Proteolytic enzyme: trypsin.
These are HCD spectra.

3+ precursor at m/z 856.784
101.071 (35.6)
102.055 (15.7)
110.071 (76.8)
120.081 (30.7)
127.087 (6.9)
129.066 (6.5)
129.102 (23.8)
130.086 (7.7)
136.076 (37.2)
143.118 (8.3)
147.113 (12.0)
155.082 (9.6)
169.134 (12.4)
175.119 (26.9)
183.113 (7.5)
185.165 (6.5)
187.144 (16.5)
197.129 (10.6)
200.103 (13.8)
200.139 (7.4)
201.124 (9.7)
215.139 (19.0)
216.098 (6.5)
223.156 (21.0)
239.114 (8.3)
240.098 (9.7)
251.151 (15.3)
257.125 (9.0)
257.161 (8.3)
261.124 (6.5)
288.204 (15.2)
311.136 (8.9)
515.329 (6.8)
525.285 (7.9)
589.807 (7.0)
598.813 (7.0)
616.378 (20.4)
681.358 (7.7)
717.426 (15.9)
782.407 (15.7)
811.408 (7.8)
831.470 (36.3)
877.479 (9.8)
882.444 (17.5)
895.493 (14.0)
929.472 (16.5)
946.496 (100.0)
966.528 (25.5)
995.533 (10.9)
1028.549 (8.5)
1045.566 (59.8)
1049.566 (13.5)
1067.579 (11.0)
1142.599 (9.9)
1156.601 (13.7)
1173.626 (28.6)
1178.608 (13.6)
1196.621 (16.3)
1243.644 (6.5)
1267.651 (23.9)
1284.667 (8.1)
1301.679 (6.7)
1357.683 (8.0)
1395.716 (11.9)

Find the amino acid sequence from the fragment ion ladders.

Precursor: m/z 856.784; charge: 3+; neutral mass: 2567.330 Da.

y series, read from the C-terminus, starting from water plus a proton (19.018):
y1 175.119: +156.101 = R
y2 288.204: +113.085 = L/I
y4 515.329: +227.125 = a gap consistent with A + R, or L/I + N, or Q + V
y5 616.378: +101.049 = T
y6 717.426: +101.048 = T
y7 831.470: +114.044 = N
y8 946.496: +115.026 = D
y9 1045.566: +99.070 = V
y10 1173.626: +128.060 = Q
y11 1301.679: +128.053 = Q
Step from the last y ion to MH+: 1266.66 = a stretch that the mass alone does not identify

b ions: N-terminus first, starting mass one proton (1.007):
b2 215.139: +214.132 = a gap consistent with L/I + T
b 681.358: +466.219 = a stretch that the mass alone does not identify
b 782.407: +101.049 = T
b 895.493: +113.086 = L/I
b 966.528: +71.035 = A
b 1067.579: +101.051 = T
b 1196.621: +129.042 = E
b 1267.651: +71.030 = A
b 1395.716: +128.065 = Q

These steps get as far as <gap 214.132><gap 466.219>TLATEAQQVDNTT<gap 227.125>LR, leaving the gaps open. Any L could be I.

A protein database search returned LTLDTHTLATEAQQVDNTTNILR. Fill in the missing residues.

LT accounts for the 214.132 gap (calc. 214.132).
LDTH accounts for the 466.219 gap (calc. 466.218).
NI accounts for the 227.125 gap (calc. 227.127).
Whole peptide: calculated 2567.319 Da, measured 2567.330.

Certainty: confident
Explained peaks:
y_1	175.119
y_2	288.204
y_4	515.329
y_5	616.378
y_6	717.426
y_7	831.470
y_8	946.496
y_9	1045.566
y_10	1173.626
y_11	1301.679
b_2	215.139
b_6	681.358
b_7	782.407
b_8	895.493
b_9	966.528
b_10	1067.579
b_11	1196.621
b_11(2+)	598.813
b_12	1267.651
b_13	1395.716
y_8-NH3	929.472
y_10-NH3	1156.601
y_11-NH3	1284.667
b_2-H2O	197.129
b_8-H2O	877.479
b_10-H2O	1049.566
b_10-H2O(2+)	525.285
b_11-H2O	1178.608
b_11-H2O(2+)	589.807
a_2	187.144
AQ internal	200.103
NT internal	216.098
TH internal	239.114
QQ internal	257.125
imm. Q	101.071
imm. E	102.055
imm. H	110.071